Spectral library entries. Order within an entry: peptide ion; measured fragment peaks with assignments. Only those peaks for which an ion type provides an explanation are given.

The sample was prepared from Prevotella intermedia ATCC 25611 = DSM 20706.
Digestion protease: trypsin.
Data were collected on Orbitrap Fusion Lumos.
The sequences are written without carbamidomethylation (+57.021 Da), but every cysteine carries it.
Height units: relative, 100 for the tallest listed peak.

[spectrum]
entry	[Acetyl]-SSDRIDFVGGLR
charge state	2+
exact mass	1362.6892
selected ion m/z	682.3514
peak_mz  intensity (%)  annotation
102.055  8  a1
112.087  6  immonium R-NH3
120.080  22  immonium F
158.092  13  y1-NH3
175.119  60  y1
189.087  6  a2
199.071  16  b2-H2O
228.134  7  internal GGL
271.177  9  y2-NH3
328.198  8  y3-NH3
385.219  21  y4-NH3
402.246  23  y4
471.184  7  b4-NH3
488.210  15  b4
501.314  13  y5
508.288  7  y9-NH3++
516.801  100  y9++
574.313  7  y10++
617.830  23  y11++
648.382  99  y6
673.346  100  prec-H2O++
698.311  6  b6-H2O
716.320  73  b6
746.387  6  y7-NH3
763.408  54  y7
863.388  18  b7
876.492  43  y8
934.462  9  a8
962.456  16  b8
1015.565  7  y9-NH3
1019.477  10  b9
1076.498  26  b10
1130.590  16  y10-NH3
1161.587  24  a11
1189.581  16  b11
P(correct): 0.90

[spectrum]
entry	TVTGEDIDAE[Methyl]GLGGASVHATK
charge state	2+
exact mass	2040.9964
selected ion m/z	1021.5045
peak_mz  intensity (%)  annotation
110.071  25  immonium H
129.102  23  y1-H2O
147.112  23  y1
173.128  84  a2
201.123  71  b2
228.134  21  internal GLG
248.161  17  y2
288.119  25  internal TGE
319.198  29  y3
403.146  87  internal TGED
456.256  68  y4
470.226  25  b5-H2O
488.236  24  b5
555.319  40  y5
585.252  23  b6-H2O
642.356  28  y6
770.417  27  y8
827.438  74  y9
921.446  16  y19++
997.543  100  y11
1140.599  54  y12
1211.639  58  y13
1326.665  77  y14
1439.749  30  y15
P(correct): 0.90

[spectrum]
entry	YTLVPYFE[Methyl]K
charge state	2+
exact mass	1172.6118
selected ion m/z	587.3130
peak_mz  intensity (%)  annotation
84.080  7  immonium K-NH3
86.096  28  immonium L/I
120.080  12  immonium F
129.102  18  y1-H2O
130.086  4  y1-NH3
136.075  57  immonium Y
147.112  10  y1
169.133  3  internal VP-CO
185.165  11  internal LV-CO
187.144  5  internal TL-CO
197.128  4  internal VP
213.159  4  internal LV
215.139  13  internal TL
233.128  9  internal PY-CO
237.123  40  a2
247.107  39  b2-H2O
261.123  22  internal PY
263.139  4  internal FE[Methyl]-CO
265.118  20  b2
272.160  6  y2-H2O
290.171  9  y2
291.133  5  internal FE[Methyl]
311.138  2  internal YF
349.181  5  y5++
360.191  38  b3-H2O
378.202  6  b3
408.191  24  internal PYF
437.239  26  y3
551.250  11  internal PYFE[Methyl]
600.302  11  y4
697.354  100  y5
796.422  21  y6
909.506  15  y7
1010.554  5  y8
P(correct): 0.90